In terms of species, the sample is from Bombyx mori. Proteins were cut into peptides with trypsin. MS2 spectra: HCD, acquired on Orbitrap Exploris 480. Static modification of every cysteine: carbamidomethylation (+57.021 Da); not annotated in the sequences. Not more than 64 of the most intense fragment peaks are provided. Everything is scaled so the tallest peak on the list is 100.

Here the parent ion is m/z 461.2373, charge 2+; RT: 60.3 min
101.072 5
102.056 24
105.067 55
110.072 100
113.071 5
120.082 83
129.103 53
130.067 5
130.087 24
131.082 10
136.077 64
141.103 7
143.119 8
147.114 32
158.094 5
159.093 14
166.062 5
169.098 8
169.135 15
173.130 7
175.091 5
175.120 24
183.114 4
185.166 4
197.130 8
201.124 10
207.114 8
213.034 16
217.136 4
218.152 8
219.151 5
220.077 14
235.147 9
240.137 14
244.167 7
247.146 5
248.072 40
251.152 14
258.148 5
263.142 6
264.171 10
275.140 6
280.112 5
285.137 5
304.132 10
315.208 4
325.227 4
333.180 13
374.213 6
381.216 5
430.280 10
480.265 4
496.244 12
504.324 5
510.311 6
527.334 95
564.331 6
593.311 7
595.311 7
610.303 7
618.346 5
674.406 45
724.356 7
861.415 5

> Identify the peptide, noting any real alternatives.
1) SCFPAAIR (confidence 0.95)

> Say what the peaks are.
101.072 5 unassigned
102.056 24 unassigned
105.067 55 unassigned
110.072 100 unassigned
113.071 5 unassigned
120.082 83 imm F
129.103 53 unassigned
130.067 5 unassigned
130.087 24 unassigned
131.082 10 unassigned
136.077 64 unassigned
141.103 7 unassigned
143.119 8 unassigned
147.114 32 unassigned
158.094 5 y1-NH3
159.093 14 unassigned
166.062 5 unassigned
169.098 8 unassigned
169.135 15 unassigned
173.130 7 unassigned
175.091 5 unassigned
175.120 24 y1
183.114 4 unassigned
185.166 4 unassigned
197.130 8 unassigned
201.124 10 unassigned
207.114 8 unassigned
213.034 16 unassigned
217.136 4 unassigned
218.152 8 unassigned
219.151 5 unassigned
220.077 14 a2
235.147 9 unassigned
240.137 14 internal-PAA
244.167 7 unassigned
247.146 5 unassigned
248.072 40 b2
251.152 14 unassigned
258.148 5 unassigned
263.142 6 unassigned
264.171 10 y5^2
275.140 6 unassigned
280.112 5 unassigned
285.137 5 unassigned
304.132 10 unassigned
315.208 4 unassigned
325.227 4 unassigned
333.180 13 unassigned
374.213 6 unassigned
381.216 5 unassigned
430.280 10 y4
480.265 4 unassigned
496.244 12 unassigned
504.324 5 unassigned
510.311 6 y5-NH3
527.334 95 y5
564.331 6 unassigned
593.311 7 unassigned
595.311 7 unassigned
610.303 7 unassigned
618.346 5 unassigned
674.406 45 y6
724.356 7 unassigned
861.415 5 unassigned

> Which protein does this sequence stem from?
Microvitellogenin-like (A0A8R2R6W8), residues 137 to 144 (not unique: other genes encoding it, 2).

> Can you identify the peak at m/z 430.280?
At m/z 430.280: y4, corresponding to the last 4 residues (AAIR), charge 1+.

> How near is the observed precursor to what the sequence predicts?
Since the calculated m/z is 461.2342, the error works out to +6.7 ppm.

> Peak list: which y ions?
y1, y4, y5 and y6.